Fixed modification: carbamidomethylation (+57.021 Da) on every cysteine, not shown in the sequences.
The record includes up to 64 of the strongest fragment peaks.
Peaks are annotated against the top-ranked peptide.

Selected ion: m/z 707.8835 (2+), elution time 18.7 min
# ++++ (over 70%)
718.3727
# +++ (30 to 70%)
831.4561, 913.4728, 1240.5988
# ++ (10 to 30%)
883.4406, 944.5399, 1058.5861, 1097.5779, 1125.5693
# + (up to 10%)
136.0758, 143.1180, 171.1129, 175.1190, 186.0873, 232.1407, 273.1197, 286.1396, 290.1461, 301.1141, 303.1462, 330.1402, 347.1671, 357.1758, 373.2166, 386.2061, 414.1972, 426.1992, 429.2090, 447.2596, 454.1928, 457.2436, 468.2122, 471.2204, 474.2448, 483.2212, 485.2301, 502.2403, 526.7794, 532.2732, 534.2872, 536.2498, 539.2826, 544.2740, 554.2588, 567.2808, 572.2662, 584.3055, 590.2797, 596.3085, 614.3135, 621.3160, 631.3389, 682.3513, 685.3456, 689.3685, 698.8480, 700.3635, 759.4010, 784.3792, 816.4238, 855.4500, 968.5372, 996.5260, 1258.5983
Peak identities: 718.3727 (y8), 831.4561 (y9), 1058.5861 (y11), 944.5399 (y10), 700.3635 (y8-H2O), 584.3055 (b6), 286.1396 (b3), 534.2872 (y6), 301.1141 (int N(+0.98)AN), 454.1928 (b5-NH3), 621.3160 (y7), 471.2204 (b5), 414.1972 (int N(+0.98)ANI), 567.2808 (b6-NH3), 447.2596 (y5), 143.1180 (a2), 614.3135 (y13-NH3(2+)), 171.1129 (b2), 357.1758 (b4), 186.0873 (int AN)
Shortlist:
1. AVN(+0.98)ANIIPSSTGAAK (prob. 99%)
Modified residues: deamidation on N3; Monoisotopic mass: 1413.7464 Da; Intensity explained: 45%; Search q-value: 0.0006

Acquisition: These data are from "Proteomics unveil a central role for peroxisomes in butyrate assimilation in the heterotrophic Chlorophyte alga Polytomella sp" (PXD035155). The analysed material came from Polytomella sp. SAG 198.80. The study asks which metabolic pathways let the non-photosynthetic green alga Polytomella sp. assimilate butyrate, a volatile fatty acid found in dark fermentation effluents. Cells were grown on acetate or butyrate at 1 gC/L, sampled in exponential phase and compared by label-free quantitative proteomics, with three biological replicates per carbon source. Sample details: strain: SAG 198.80; material: cells; medium: HAP medium with acetate (1 gC/L); time: exponential growth phase. Enzyme: trypsin. Spectra from Q Exactive HF.